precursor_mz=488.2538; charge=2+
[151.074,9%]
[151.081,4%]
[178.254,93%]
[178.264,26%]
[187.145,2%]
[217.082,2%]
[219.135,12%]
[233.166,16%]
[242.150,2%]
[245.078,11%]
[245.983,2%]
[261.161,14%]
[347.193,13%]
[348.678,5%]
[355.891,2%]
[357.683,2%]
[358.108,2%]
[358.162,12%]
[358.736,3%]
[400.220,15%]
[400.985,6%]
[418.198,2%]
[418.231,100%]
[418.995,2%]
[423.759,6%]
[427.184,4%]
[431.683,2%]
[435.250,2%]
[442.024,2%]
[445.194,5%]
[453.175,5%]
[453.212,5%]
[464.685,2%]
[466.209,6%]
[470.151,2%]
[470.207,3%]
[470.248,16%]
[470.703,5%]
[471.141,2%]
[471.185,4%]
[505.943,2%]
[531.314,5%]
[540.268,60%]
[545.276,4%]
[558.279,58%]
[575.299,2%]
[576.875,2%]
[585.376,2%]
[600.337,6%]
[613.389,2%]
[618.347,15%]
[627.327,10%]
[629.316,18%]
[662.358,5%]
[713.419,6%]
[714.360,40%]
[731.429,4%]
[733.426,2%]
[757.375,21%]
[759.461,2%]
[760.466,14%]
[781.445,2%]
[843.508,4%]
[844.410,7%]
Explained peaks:
219.135,y_2 +SL
347.193,y_3 +Q
418.231,y_4 +A
531.314,y_5 +I
618.347,y_6 +S
731.429,y_7 +I
245.078,b_2 +DE
358.162,b_3 +I
445.194,b_4 +S
558.279,b_5 +I
629.316,b_6 +A
757.375,b_7 +Q
844.410,b_8 +S
400.220,y_4-H2O
600.337,y_6-H2O
713.419,y_7-H2O
427.184,b_4-H2O
540.268,b_5-H2O
217.082,a_2
Matches:
1) DEISIAQSL [99%]
Calculated monoisotopic mass: 974.4920 Da; Mass error: +1.0 ppm; Explained intensity: 52%; Bonds covered: 7 of 8; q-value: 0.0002; Source protein: Rho GTPase-activating protein 42 (ARHGAP42, A6NI28); Residues: 79-87; Protein's organism: Homo sapiens; Observed mass: 974.493 Da

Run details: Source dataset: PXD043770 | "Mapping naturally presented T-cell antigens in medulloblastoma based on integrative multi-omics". The sample originates from Homo sapiens. Sample conditions: material: brain tumor tissue; clinical group: medulloblastoma; extract: HLA class I immunoprecipitation (W6/32). The peptides were not produced by a protease digestion step. Precursors were fragmented using CID; instrument: Orbitrap Fusion Lumos.